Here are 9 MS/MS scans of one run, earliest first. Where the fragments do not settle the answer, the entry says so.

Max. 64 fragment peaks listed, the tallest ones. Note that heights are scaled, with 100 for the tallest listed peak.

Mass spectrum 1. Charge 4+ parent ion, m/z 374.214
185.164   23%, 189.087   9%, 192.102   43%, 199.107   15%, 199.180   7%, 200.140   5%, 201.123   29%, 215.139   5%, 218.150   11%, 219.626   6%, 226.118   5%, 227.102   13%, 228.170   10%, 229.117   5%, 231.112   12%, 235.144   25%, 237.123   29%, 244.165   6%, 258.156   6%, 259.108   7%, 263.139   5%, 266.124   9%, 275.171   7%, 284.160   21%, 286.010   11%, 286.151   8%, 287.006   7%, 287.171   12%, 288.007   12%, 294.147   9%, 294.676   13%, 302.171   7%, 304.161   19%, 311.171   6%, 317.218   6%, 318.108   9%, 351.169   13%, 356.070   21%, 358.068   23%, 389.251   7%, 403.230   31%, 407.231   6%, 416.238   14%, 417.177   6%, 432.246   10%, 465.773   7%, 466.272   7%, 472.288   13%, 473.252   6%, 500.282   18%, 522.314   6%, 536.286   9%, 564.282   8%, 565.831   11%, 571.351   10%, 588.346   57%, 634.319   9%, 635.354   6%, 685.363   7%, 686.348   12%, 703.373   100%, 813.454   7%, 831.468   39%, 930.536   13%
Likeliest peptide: VYTSLVKN[+0.9840]GKVER, high, 99%
Ions assigned: 703.373 = y6; 588.346 = y5; 831.468 = y7; 403.230 = y3; 201.123 = int SL; 235.144 = a2; 284.160 = int TSL-H2O; 304.161 = y2; 416.238 = y7^2; 294.676 = y5^2; 930.536 = y8; 686.348 = y6-NH3; 565.831 = y10^2; 228.170 = int VK; 189.087 = int TS; 286.151 = y2-H2O; 466.272 = y8^2 M+1; 685.363 = y6-H2O; 813.454 = y7-H2O; 465.773 = y8^2; 302.171 = int TSL; 407.231 = y7-H2O^2; 473.252 = b9-H2O^2; 522.314 = y9^2; 263.139 = b2; 229.117 = int VE

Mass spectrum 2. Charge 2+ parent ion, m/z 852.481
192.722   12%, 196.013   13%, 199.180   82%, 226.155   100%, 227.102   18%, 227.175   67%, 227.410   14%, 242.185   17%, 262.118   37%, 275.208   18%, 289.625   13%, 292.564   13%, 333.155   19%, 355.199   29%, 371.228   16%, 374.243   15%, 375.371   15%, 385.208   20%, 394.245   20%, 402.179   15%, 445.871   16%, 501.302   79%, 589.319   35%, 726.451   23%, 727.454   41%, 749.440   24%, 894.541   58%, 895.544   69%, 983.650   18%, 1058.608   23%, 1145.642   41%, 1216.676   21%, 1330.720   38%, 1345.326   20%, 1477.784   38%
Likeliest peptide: IIFNASYPAPKPEKK via the M+1 peak, medium, 80%; alternatively IIFN[+0.9840]ASYPAPKPEKK, very low, 5%
The 1 Da shift has two readings: isotope or deamidation.
Ions assigned, assuming the first: 199.180 = a2; 501.302 = y4; 895.544 = y8 M+1; 227.175 = b2; 894.541 = y8; 727.454 = y6 M+1; 355.199 = int KPE; 726.451 = y6; 394.245 = int PAPK; 333.155 = int FNA; 275.208 = y2; 374.243 = b3

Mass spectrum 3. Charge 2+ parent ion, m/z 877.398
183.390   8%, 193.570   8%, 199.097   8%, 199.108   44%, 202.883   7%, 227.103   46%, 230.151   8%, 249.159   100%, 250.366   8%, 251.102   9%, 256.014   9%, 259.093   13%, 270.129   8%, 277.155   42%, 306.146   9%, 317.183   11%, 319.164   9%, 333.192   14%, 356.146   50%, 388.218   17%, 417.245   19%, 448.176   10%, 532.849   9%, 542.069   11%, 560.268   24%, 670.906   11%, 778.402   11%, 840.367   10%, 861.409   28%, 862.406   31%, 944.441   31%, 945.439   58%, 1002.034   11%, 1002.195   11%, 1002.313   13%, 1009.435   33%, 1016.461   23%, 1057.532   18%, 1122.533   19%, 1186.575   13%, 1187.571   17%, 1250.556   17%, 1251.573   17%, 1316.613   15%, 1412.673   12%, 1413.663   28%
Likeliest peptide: YLPEEIM[+15.9949]SN[+0.9840]QDLER, low, 45%; alternatively YLPEEIM[+15.9949]SNQ[+0.9840]DLER, very low, 20%; alternatively none of these, very low, 35%
Positional isomers that this scan does not fully resolve.
Ions assigned, assuming the first: 249.159 = a2; 945.439 = y8-CH4SO; 356.146 = int PEE; 277.155 = b2; 1009.435 = y8; 862.406 = y7; 1413.663 = y12-CH4SO; 1122.533 = y9; 417.245 = y3; 1251.573 = y10; 1187.571 = y10-CH4SO; 1316.613 = y11-CH4SO

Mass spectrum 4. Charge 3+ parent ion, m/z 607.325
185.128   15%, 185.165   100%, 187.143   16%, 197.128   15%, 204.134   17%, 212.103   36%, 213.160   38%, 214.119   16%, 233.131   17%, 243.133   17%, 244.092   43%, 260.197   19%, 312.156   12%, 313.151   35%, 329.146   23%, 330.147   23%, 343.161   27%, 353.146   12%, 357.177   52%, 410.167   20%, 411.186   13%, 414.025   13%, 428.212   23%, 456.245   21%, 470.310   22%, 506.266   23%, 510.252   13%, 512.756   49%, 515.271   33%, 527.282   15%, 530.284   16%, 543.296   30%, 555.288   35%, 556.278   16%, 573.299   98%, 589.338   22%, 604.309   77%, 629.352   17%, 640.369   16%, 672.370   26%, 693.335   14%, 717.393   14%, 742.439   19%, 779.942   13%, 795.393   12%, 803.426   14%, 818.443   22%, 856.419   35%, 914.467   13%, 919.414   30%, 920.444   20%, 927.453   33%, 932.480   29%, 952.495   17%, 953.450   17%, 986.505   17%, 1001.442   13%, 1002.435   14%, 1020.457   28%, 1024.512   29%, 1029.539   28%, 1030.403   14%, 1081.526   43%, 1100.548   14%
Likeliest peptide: IVNELAVGPASD[-18.0106]VPNGTGK, low, 55%; alternatively IVNELAVGPAS[-18.0106]DVPNGTGK, very low, 35%
Positional isomers that this scan does not fully resolve.
Ions assigned, assuming the first: 185.165 = a2; 573.299 = y6; 357.177 = int NEL; 512.756 = y11^2; 1081.526 = y12; 213.160 = b2; 856.419 = y9; 555.288 = y6-H2O; 313.151 = int GPAS; 927.453 = y10; 1024.512 = y11; 343.161 = int VNE; 672.370 = y7; 428.212 = int NELA; 456.245 = b4; 204.134 = y2; 556.278 = y6-NH3; 640.369 = b6; 795.393 = y17-H2O^2; 353.146 = int PASD[-18.0106]

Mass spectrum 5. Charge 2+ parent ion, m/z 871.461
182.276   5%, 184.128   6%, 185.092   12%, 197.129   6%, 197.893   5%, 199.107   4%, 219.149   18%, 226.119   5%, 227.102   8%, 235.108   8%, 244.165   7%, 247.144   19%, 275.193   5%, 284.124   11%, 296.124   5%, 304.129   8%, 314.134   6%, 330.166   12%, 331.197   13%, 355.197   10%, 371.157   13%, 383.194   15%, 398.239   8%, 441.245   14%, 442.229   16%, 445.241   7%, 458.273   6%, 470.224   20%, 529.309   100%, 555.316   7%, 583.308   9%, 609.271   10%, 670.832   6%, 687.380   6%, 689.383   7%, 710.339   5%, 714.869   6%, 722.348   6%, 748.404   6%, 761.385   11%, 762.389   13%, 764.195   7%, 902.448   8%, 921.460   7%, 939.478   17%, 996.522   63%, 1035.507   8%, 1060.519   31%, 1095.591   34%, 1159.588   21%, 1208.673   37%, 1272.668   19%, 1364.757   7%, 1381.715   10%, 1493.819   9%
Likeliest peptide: VFISELIHDKNNPSK via the M+1 peak, fairly high, 90%
Ions assigned: 247.144 = b2; 219.149 = a2; 939.478 = y8; 331.197 = y3; 1381.715 = y12; 583.308 = y10^2; 1035.507 = y9-NH3; 445.241 = y4; 921.460 = y8-H2O; 689.383 = b6; 687.380 = y6

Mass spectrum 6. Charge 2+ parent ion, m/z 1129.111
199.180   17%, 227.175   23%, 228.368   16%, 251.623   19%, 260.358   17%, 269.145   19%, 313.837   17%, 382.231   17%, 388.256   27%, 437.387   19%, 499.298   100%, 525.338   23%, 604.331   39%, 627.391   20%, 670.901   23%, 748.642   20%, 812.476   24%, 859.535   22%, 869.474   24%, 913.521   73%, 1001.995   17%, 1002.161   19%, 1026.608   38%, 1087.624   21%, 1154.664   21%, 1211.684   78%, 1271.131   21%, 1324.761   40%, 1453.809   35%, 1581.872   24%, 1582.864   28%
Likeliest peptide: LLETAM[+15.9949]QELGQITGQKPQVR via the M+1 peak, high, 99%
Ions assigned: 499.298 = y4; 1211.684 = y11; 913.521 = y8; 1324.761 = y12; 1026.608 = y9; 1453.809 = y13; 1582.864 = y14 M+1; 812.476 = y7; 1581.872 = y14; 227.175 = b2; 1154.664 = y10; 627.391 = y5; 199.180 = a2

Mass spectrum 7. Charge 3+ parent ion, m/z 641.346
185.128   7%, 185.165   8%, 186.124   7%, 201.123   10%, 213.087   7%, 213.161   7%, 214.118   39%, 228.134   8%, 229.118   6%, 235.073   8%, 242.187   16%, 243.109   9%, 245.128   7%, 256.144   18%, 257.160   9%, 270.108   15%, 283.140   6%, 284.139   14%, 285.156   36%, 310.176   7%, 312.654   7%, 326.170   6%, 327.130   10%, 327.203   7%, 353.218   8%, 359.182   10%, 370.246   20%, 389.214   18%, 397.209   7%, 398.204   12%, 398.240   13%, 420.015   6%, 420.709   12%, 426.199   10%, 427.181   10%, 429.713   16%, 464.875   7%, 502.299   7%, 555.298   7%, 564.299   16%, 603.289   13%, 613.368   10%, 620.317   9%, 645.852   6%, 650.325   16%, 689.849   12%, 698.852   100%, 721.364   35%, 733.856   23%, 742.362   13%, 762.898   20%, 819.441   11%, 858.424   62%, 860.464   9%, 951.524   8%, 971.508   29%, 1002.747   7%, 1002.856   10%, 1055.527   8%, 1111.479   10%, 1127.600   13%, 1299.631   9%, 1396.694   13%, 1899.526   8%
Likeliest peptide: GGVALKPGDGVIHTW[+31.9898]LNR, fairly high, 85%; alternatively none of these, very low, 15%
Ions assigned: 698.852 = y12^2; 858.424 = y6; 214.118 = b3; 285.156 = b4; 721.364 = y5; 971.508 = y7; 370.246 = a5; 762.898 = y13^2; 389.214 = b9-H2O^2; 564.299 = y9^2; 242.187 = int LK; 650.325 = y11^2; 429.713 = y6^2; 270.108 = int PGD; 1396.694 = y12; 398.240 = b5; 603.289 = y4-NH3; 1127.600 = y9; 689.849 = y12-H2O^2; 398.204 = int KPGD; 420.709 = y6-H2O^2; 819.441 = y14^2; 426.199 = int PGDGV; 327.130 = int PGDG; 620.317 = y4; 257.160 = a4; 185.165 = int VI-CO; 228.134 = int LN; 951.524 = b11; 185.128 = int AL; 186.124 = a3; 555.298 = y9-H2O^2; 213.161 = int VI

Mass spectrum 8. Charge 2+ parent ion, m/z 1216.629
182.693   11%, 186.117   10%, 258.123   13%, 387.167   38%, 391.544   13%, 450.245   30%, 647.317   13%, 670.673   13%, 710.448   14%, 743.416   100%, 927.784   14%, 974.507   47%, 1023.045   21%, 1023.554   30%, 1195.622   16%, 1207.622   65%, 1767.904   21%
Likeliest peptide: WAELFPSDKLNRPAQVEAGFR via the M+1 peak, fairly high, 90%
Ions assigned: 743.416 = y13^2; 1207.622 = prec-NH3^2; 974.507 = y9; 387.167 = b3; 1023.554 = y18^2 M+1; 450.245 = y4; 1023.045 = y18^2; 1767.904 = y16-NH3; 258.123 = b2; 647.317 = b5

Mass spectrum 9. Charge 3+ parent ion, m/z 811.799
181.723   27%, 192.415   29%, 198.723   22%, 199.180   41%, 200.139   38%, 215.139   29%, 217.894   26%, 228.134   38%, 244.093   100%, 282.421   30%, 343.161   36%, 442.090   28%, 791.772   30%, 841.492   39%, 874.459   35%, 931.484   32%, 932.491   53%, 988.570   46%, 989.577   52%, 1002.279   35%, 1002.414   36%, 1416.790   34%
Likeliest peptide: DGAVLPVLHLNGYKIANPTVLAR via the M+2 peak, low, 60%; alternatively none of these, low, 40%
Ions assigned: 244.093 = b3; 988.570 = y18^2; 841.492 = y8; 228.134 = int GAV; 343.161 = b4; 1416.790 = y13

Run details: The sample is from Chlorobaculum tepidum TLS. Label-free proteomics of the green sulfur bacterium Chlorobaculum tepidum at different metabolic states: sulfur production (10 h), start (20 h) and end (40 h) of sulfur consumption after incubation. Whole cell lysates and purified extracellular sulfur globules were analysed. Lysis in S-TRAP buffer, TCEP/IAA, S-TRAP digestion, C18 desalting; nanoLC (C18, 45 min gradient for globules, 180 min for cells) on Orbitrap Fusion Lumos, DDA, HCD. Sample details: material: whole cell lysate; time: 40 hours post incubation. The peptides come from proteins digested with trypsin. The method of fragmentation was HCD.